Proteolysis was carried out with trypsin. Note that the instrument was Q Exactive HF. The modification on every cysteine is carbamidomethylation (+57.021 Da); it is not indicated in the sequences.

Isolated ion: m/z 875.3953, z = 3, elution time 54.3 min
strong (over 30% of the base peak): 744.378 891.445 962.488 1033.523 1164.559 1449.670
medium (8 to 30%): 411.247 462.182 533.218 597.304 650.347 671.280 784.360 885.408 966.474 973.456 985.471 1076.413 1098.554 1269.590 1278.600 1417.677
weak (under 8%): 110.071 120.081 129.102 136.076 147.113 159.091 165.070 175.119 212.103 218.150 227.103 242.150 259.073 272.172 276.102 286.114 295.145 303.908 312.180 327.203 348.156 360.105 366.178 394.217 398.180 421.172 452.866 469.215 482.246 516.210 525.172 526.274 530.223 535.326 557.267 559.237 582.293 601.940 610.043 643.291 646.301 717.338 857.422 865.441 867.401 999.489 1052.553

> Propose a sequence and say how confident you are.
- M[Oxidation]QWALADDEVGNNMAAFFADVHR (99%)

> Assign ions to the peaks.
175.119 y1, 312.180 y2, 411.247 y3, 526.274 y4, 597.304 y5, 744.378 y6, 891.445 y7, 962.488 y8, 1033.523 y9, 1164.559 y10, 1278.600 y11, 1449.670 y13, 276.102 b2, 462.182 b3, 533.218 b4, 646.301 b5, 717.338 b6, 394.217 y3-NH3, 212.103 b2-CH4SO, 259.073 b2-NH3, 398.180 b3-CH4SO, 286.114 int(GNN), 295.145 int(FF), 360.105 int(DDE), 110.071 immonium H, 120.081 immonium F, 159.091 immonium W

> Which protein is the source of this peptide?
Glycosyl hydrolase family 13 catalytic domain-containing protein (PPAR00522_LOCUS14248, A0A7S0YJE6, Polytomella parva), residues 649 to 671.

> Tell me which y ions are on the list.
y1, y2, y3, y4, y5, y6, y7, y8, y9, y10, y11 and y13.

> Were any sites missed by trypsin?
None were missed.